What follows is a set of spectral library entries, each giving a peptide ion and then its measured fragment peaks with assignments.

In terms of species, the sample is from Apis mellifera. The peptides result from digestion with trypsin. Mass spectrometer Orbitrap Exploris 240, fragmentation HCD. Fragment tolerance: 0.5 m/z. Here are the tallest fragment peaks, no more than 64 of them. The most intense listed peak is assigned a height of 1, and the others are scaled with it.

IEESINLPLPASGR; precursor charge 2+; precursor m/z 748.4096
m/z 129.17 intensidad 0.27, m/z 130.15 intensidad 0.18, m/z 136.16 intensidad 0.20, m/z 147.21 intensidad 0.27
m/z 157.14 intensidad 0.15 "y(1)-H2O", m/z 159.15 intensidad 0.09, m/z 171.12 intensidad 0.10, m/z 173.19 intensidad 0.11
m/z 175.18 intensidad 0.13 "y(1)", m/z 181.20 intensidad 0.11, m/z 183.22 intensidad 0.11, m/z 185.21 intensidad 0.12
m/z 187.23 intensidad 0.09, m/z 197.22 intensidad 0.09, m/z 199.19 intensidad 0.17, m/z 200.21 intensidad 0.12
m/z 201.14 intensidad 0.15, m/z 213.15 intensidad 0.12, m/z 215.17 intensidad 0.27 "a(2) or y(2)-NH3", m/z 216.20 intensidad 0.11
m/z 226.21 intensidad 0.12, m/z 227.16 intensidad 0.14, m/z 228.18 intensidad 0.21, m/z 229.18 intensidad 0.10
m/z 240.18 intensidad 0.17, m/z 241.13 intensidad 0.11, m/z 242.16 intensidad 0.15, m/z 243.16 intensidad 0.47 "b(2)"
m/z 244.21 intensidad 0.17, m/z 245.11 intensidad 0.09, m/z 246.20 intensidad 0.13, m/z 258.21 intensidad 0.14
m/z 259.19 intensidad 0.10, m/z 261.20 intensidad 0.16, m/z 285.25 intensidad 0.11, m/z 294.20 intensidad 0.11
m/z 312.24 intensidad 0.16, m/z 317.25 intensidad 0.08, m/z 327.15 intensidad 0.09, m/z 328.19 intensidad 0.12
m/z 329.13 intensidad 0.10, m/z 341.24 intensidad 0.13, m/z 357.15 intensidad 0.09, m/z 360.33 intensidad 0.09
m/z 369.22 intensidad 0.10, m/z 371.27 intensidad 0.09, m/z 372.26 intensidad 0.16 "b(3)", m/z 427.37 intensidad 0.10
m/z 441.25 intensidad 0.20 "b(4)-H2O", m/z 442.28 intensidad 0.11, m/z 470.30 intensidad 0.14 "y(5)-NH3", m/z 487.36 intensidad 0.34 "y(5)"
m/z 488.32 intensidad 0.08 "y(5) iso1", m/z 673.35 intensidad 0.10, m/z 680.45 intensidad 0.08 "y(7)-NH3", m/z 697.51 intensidad 1.00 "y(7)"
m/z 698.45 intensidad 0.35 "y(7) iso1", m/z 810.58 intensidad 0.16 "y(8)", m/z 924.62 intensidad 0.36 "y(9)", m/z 925.61 intensidad 0.30
m/z 980.60 intensidad 0.09, m/z 1124.73 intensidad 0.10 "y(11)", m/z 1223.78 intensidad 0.09, m/z 1251.84 intensidad 0.10
How sure: 99%

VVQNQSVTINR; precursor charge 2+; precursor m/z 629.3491
m/z 129.23 intensidad 0.09, m/z 130.15 intensidad 0.06, m/z 136.18 intensidad 0.11, m/z 147.18 intensidad 0.08
m/z 157.24 intensidad 0.07 "y(1)-H2O", m/z 171.28 intensidad 1.00 "a(2)", m/z 172.25 intensidad 0.08, m/z 175.19 intensidad 0.26 "y(1)"
m/z 187.18 intensidad 0.08, m/z 197.21 intensidad 0.06, m/z 198.16 intensidad 0.08, m/z 199.21 intensidad 0.37 "b(2)"
m/z 200.24 intensidad 0.05, m/z 201.20 intensidad 0.05, m/z 211.17 intensidad 0.07, m/z 215.15 intensidad 0.06
m/z 216.16 intensidad 0.05, m/z 225.11 intensidad 0.13, m/z 226.16 intensidad 0.22, m/z 228.22 intensidad 0.20
m/z 229.22 intensidad 0.06, m/z 243.15 intensidad 0.28, m/z 244.19 intensidad 0.06, m/z 272.18 intensidad 0.14 "y(2)-NH3"
m/z 289.29 intensidad 0.30 "y(2)", m/z 325.18 intensidad 0.05, m/z 327.26 intensidad 0.17 "b(3)", m/z 342.20 intensidad 0.07
m/z 353.19 intensidad 0.07, m/z 354.16 intensidad 0.15, m/z 355.20 intensidad 0.06, m/z 371.24 intensidad 0.08
m/z 396.22 intensidad 0.08, m/z 402.33 intensidad 0.24 "y(3)", m/z 406.20 intensidad 0.10, m/z 423.21 intensidad 0.12 "b(4)-H2O"
m/z 424.23 intensidad 0.11, m/z 441.31 intensidad 0.12 "b(4)", m/z 458.32 intensidad 0.05, m/z 486.27 intensidad 0.09 "y(4)-NH3"
m/z 494.30 intensidad 0.06, m/z 503.41 intensidad 0.73 "y(4)", m/z 504.33 intensidad 0.14 "y(4) iso1", m/z 512.83 intensidad 0.06
m/z 513.30 intensidad 0.10, m/z 521.29 intensidad 0.15, m/z 521.87 intensidad 0.11, m/z 522.37 intensidad 0.06
m/z 602.41 intensidad 0.34 "y(5)", m/z 603.40 intensidad 0.12 "y(5) iso1", m/z 689.45 intensidad 0.87 "y(6)", m/z 690.40 intensidad 0.20 "y(6) iso1"
m/z 800.57 intensidad 0.14 "y(7)-NH3", m/z 817.54 intensidad 0.37 "y(7)", m/z 818.55 intensidad 0.14 "y(7) iso1", m/z 914.55 intensidad 0.12 "y(8)-NH3"
m/z 931.58 intensidad 0.80 "y(8)", m/z 932.61 intensidad 0.33 "y(8) iso1", m/z 1042.65 intensidad 0.27 "y(9)-NH3", m/z 1043.60 intensidad 0.12 "y(9)-NH3 iso1"
m/z 1059.68 intensidad 0.55 "y(9)", m/z 1060.67 intensidad 0.25 "y(9) iso1", m/z 1070.65 intensidad 0.07, m/z 1169.69 intensidad 0.06
How sure: 99%

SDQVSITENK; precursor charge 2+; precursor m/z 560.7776
m/z 110.19 intensidad 0.57, m/z 115.17 intensidad 0.19, m/z 120.12 intensidad 0.64, m/z 129.19 intensidad 1.00 "y(1)-H2O"
m/z 130.14 intensidad 0.45, m/z 131.17 intensidad 0.33, m/z 136.12 intensidad 0.65, m/z 147.16 intensidad 0.58 "y(1)"
m/z 157.12 intensidad 0.34, m/z 159.13 intensidad 0.42, m/z 173.20 intensidad 0.42, m/z 175.14 intensidad 0.68 "a(2)"
m/z 181.18 intensidad 0.26, m/z 183.21 intensidad 0.30, m/z 185.15 intensidad 0.27 "b(2)-H2O", m/z 186.18 intensidad 0.26
m/z 187.21 intensidad 0.37, m/z 191.12 intensidad 0.21, m/z 199.19 intensidad 0.26, m/z 200.16 intensidad 0.22
m/z 201.20 intensidad 0.44, m/z 202.18 intensidad 0.20, m/z 203.16 intensidad 0.71 "b(2)", m/z 209.18 intensidad 0.27
m/z 215.19 intensidad 0.27, m/z 220.20 intensidad 0.21, m/z 226.18 intensidad 0.35, m/z 230.11 intensidad 0.31
m/z 231.10 intensidad 0.22, m/z 240.18 intensidad 0.22, m/z 243.16 intensidad 0.20 "y(2)-H2O", m/z 244.17 intensidad 0.62
m/z 245.19 intensidad 0.20, m/z 249.15 intensidad 0.37, m/z 252.14 intensidad 0.20, m/z 256.18 intensidad 0.22
m/z 258.14 intensidad 0.30, m/z 261.22 intensidad 0.77 "y(2)", m/z 262.14 intensidad 0.21, m/z 274.17 intensidad 0.35
m/z 276.22 intensidad 0.26, m/z 313.20 intensidad 0.61 "b(3)-H2O", m/z 331.20 intensidad 0.57 "b(3)", m/z 363.19 intensidad 0.21
m/z 367.26 intensidad 0.20, m/z 373.24 intensidad 0.24 "y(3)-NH3", m/z 383.24 intensidad 0.22, m/z 390.31 intensidad 0.21 "y(3)"
m/z 396.18 intensidad 0.22, m/z 399.26 intensidad 0.31, m/z 413.21 intensidad 0.21 "b(4)-NH3", m/z 414.18 intensidad 0.21
m/z 430.29 intensidad 0.21 "b(4)", m/z 478.28 intensidad 0.29, m/z 491.29 intensidad 0.64 "y(4)", m/z 543.31 intensidad 0.28
m/z 552.35 intensidad 0.21, m/z 577.38 intensidad 0.23, m/z 678.38 intensidad 0.40, m/z 690.44 intensidad 0.24
m/z 691.45 intensidad 0.83 "y(6)", m/z 692.36 intensidad 0.22 "y(6) iso1", m/z 777.45 intensidad 0.26, m/z 791.49 intensidad 0.26
How sure: 99%

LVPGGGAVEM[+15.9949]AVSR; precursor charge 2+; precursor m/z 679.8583
m/z 120.23 intensidad 0.40, m/z 129.21 intensidad 0.33, m/z 130.19 intensidad 0.30, m/z 136.15 intensidad 0.68
m/z 147.21 intensidad 0.40, m/z 155.18 intensidad 0.59, m/z 171.20 intensidad 0.23, m/z 173.21 intensidad 0.30
m/z 175.19 intensidad 0.58 "y(1)", m/z 182.15 intensidad 0.24, m/z 183.22 intensidad 0.40, m/z 185.26 intensidad 1.00 "a(2)"
m/z 186.19 intensidad 0.23, m/z 187.19 intensidad 0.47, m/z 199.20 intensidad 0.28, m/z 201.17 intensidad 0.40
m/z 211.22 intensidad 0.23, m/z 212.22 intensidad 0.44, m/z 213.20 intensidad 0.31, m/z 215.12 intensidad 0.40
m/z 217.16 intensidad 0.23, m/z 223.21 intensidad 0.26, m/z 226.20 intensidad 0.22, m/z 229.18 intensidad 0.23
m/z 233.20 intensidad 0.25, m/z 243.16 intensidad 0.47, m/z 244.15 intensidad 0.35, m/z 245.18 intensidad 0.24
m/z 249.20 intensidad 0.26, m/z 251.17 intensidad 0.25, m/z 261.14 intensidad 0.42, m/z 262.21 intensidad 0.38 "y(2)"
m/z 263.18 intensidad 0.22, m/z 269.13 intensidad 0.49, m/z 270.22 intensidad 0.31, m/z 272.21 intensidad 0.22
m/z 297.18 intensidad 0.23, m/z 298.22 intensidad 0.24, m/z 312.23 intensidad 0.35, m/z 316.19 intensidad 0.35
m/z 318.23 intensidad 0.22, m/z 340.19 intensidad 0.57, m/z 411.23 intensidad 0.22, m/z 439.26 intensidad 0.26
m/z 541.88 intensidad 0.22, m/z 562.35 intensidad 0.25 "y(5)-NH3", m/z 573.86 intensidad 0.59 "y(12)++", m/z 574.34 intensidad 0.23
m/z 644.46 intensidad 0.38, m/z 708.34 intensidad 0.49 "y(6)", m/z 743.49 intensidad 0.27, m/z 807.45 intensidad 0.42 "y(7)"
m/z 816.57 intensidad 0.26, m/z 835.50 intensidad 0.36, m/z 928.65 intensidad 0.36, m/z 929.63 intensidad 0.26
m/z 985.61 intensidad 0.72, m/z 986.66 intensidad 0.49, m/z 992.57 intensidad 0.27 "y(10)", m/z 1045.62 intensidad 0.35
m/z 1049.58 intensidad 0.66 "y(11)", m/z 1050.55 intensidad 0.35 "y(11) iso1", m/z 1082.68 intensidad 0.41, m/z 1083.62 intensidad 0.28
How sure: 99%

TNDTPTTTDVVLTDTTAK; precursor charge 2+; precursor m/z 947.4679
m/z 147.22 intensidad 0.12 "y(1)", m/z 171.27 intensidad 0.34, m/z 181.15 intensidad 0.18, m/z 185.26 intensidad 0.12
m/z 198.23 intensidad 0.12 "b(2)-H2O", m/z 199.23 intensidad 0.42 "b(2)-NH3", m/z 216.23 intensidad 0.71 "b(2)", m/z 217.19 intensidad 0.53
m/z 218.22 intensidad 0.18 "y(2)", m/z 230.21 intensidad 0.16, m/z 264.26 intensidad 0.12, m/z 282.23 intensidad 0.31
m/z 296.22 intensidad 0.19, m/z 300.26 intensidad 0.21, m/z 313.23 intensidad 0.28 "b(3)-H2O", m/z 314.22 intensidad 0.47 "b(3)-NH3"
m/z 318.21 intensidad 0.10, m/z 319.30 intensidad 0.19 "y(3)", m/z 331.21 intensidad 1.00 "b(3)", m/z 332.15 intensidad 0.10
m/z 353.21 intensidad 0.09, m/z 365.28 intensidad 0.09, m/z 369.27 intensidad 0.20, m/z 370.22 intensidad 0.12
m/z 371.18 intensidad 0.09, m/z 383.27 intensidad 0.17, m/z 387.30 intensidad 0.19, m/z 397.28 intensidad 0.22
m/z 401.27 intensidad 0.16, m/z 414.26 intensidad 0.29 "b(4)-H2O", m/z 415.25 intensidad 0.49 "b(4)-NH3", m/z 417.28 intensidad 0.11
m/z 420.35 intensidad 0.42 "y(4)", m/z 432.27 intensidad 0.46 "b(4)", m/z 480.32 intensidad 0.15, m/z 498.31 intensidad 0.24
m/z 516.31 intensidad 0.59, m/z 517.31 intensidad 0.11, m/z 528.38 intensidad 0.10, m/z 535.35 intensidad 0.30 "y(5)"
m/z 587.40 intensidad 0.09, m/z 597.38 intensidad 0.13, m/z 615.38 intensidad 0.31, m/z 636.45 intensidad 0.56 "y(6)"
m/z 637.34 intensidad 0.11 "y(6) iso1", m/z 696.42 intensidad 0.14, m/z 714.45 intensidad 0.33 "b(7)-NH3", m/z 732.45 intensidad 0.10
m/z 749.53 intensidad 0.72 "y(7)", m/z 750.48 intensidad 0.21 "y(7) iso1", m/z 827.58 intensidad 0.16, m/z 848.56 intensidad 0.60 "y(8)"
m/z 849.55 intensidad 0.19 "y(8) iso1", m/z 1062.68 intensidad 0.31 "y(10)", m/z 1063.69 intensidad 0.13 "y(10) iso1", m/z 1163.77 intensidad 0.41 "y(11)"
m/z 1164.76 intensidad 0.17 "y(11) iso1", m/z 1264.81 intensidad 0.38 "y(12)", m/z 1265.78 intensidad 0.21 "y(12) iso1", m/z 1365.88 intensidad 0.24 "y(13)"
m/z 1366.85 intensidad 0.14 "y(13) iso1", m/z 1444.90 intensidad 0.16 "y(14)-H2O", m/z 1462.94 intensidad 0.98 "y(14)", m/z 1463.92 intensidad 0.67 "y(14) iso1"
How sure: 99%